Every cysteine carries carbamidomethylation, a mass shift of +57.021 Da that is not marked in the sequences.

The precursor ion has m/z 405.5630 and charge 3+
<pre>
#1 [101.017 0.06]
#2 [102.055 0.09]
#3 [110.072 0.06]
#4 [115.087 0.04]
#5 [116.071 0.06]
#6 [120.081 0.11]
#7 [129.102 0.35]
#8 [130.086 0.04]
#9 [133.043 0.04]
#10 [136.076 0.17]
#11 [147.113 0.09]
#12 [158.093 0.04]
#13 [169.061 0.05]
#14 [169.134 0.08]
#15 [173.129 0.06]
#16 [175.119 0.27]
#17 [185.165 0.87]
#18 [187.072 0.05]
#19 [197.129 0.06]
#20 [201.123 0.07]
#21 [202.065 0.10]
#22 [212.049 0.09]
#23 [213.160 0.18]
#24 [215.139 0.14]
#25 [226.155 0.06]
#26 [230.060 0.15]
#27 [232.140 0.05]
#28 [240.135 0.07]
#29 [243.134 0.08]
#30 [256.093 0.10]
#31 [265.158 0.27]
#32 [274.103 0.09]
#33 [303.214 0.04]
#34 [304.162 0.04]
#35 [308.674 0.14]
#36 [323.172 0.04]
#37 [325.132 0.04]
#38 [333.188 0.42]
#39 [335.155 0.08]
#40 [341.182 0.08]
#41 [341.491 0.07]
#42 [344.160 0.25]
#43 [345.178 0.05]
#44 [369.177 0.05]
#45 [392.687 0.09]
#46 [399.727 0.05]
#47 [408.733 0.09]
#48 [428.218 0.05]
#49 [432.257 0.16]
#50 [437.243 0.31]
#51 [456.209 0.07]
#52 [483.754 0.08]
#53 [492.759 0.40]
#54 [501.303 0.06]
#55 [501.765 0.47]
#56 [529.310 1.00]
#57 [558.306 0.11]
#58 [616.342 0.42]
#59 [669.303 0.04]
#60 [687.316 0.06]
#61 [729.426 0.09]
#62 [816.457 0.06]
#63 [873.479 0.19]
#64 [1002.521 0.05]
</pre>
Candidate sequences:
  VIEGSLSPKER (confidence 99%)
Modifications: none; Calculated mass: 1213.6667 Da; Protein match: SURP and G-patch domain-containing protein 2 (SUGP2, Q8IX01); Location: 597-607; Organism: Homo sapiens; Neutral mass: 1213.667 Da; Order not fixed by the main ion series: none
Fragment ions:
* 102.055 = Imm-E
* 158.093 = y1-NH3
* 169.061 = internal-EG-H2O
* 173.129 = internal-SL-CO
* 175.119 = y1
* 185.165 = a2
* 187.072 = internal-EG
* 201.123 = internal-SL
* 213.160 = b2
* 215.139 = internal-IE-CO
* 226.155 = internal-PK
* 243.134 = internal-IE
* 256.093 = internal-EGS-H2O
* 265.158 = y4^2
* 274.103 = internal-EGS
* 304.162 = y2
* 308.674 = y5^2
* 345.178 = internal-GSLS
* 399.727 = y7-H2O^2
* 408.733 = y7^2
* 432.257 = y3
* 437.243 = y8^2
* 492.759 = y9-H2O^2
* 501.765 = y9^2
* 529.310 = y4
* 558.306 = y10^2
* 616.342 = y5
* 729.426 = y6
* 816.457 = y7
* 873.479 = y8
* 1002.521 = y9

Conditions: In terms of species, the sample is from Homo sapiens. Sample conditions: strain: K562; material: nuclear fraction; extract: total protein; method: nanoLC-MS/MS Q Exactive Plus, data-dependent. The protease here was trypsin. Fragmented using HCD.